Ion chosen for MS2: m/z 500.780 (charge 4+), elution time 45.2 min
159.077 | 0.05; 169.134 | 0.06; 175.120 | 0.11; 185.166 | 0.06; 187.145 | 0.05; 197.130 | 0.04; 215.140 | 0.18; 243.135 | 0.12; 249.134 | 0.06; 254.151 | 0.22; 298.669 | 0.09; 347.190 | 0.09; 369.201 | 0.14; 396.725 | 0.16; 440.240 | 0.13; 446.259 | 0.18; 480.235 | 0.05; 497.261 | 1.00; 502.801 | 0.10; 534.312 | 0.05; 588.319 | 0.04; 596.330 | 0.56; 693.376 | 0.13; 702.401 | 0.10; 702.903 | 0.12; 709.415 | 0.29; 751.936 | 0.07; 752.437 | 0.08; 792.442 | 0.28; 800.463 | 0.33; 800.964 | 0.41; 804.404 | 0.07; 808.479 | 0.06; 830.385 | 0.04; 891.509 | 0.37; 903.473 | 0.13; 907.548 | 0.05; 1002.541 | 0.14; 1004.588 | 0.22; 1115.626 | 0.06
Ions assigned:
159.08  b2
169.13  internal-PV-CO
175.12  y1
187.15  internal-TL-CO
197.13  internal-PV
215.14  internal-TL
243.14  internal-LE
249.13  y5++
254.15  b3-H2O
298.67  y6++
369.20  y3
440.24  y4
480.24  y5-NH3
497.26  y5
596.33  y6
693.38  internal-PVQRPD
702.40  y13++
702.90  b13++
709.42  y7
751.94  y14++
752.44  b14++
800.46  y15++
800.96  y15++ 13C
808.48  y8
907.55  y9
ID: GTLEPVQRPDVVLVGAGHR, probability 99%
Modified residues: none | Bonds covered: 12 of 18

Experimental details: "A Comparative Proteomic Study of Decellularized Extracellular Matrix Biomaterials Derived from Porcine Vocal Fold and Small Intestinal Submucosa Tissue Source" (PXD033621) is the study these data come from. This one is from Sus scrofa. The sample: material: vocal fold; treatment: decellularized. Peptides were generated by digestion with trypsin. These spectra were measured on Orbitrap Fusion.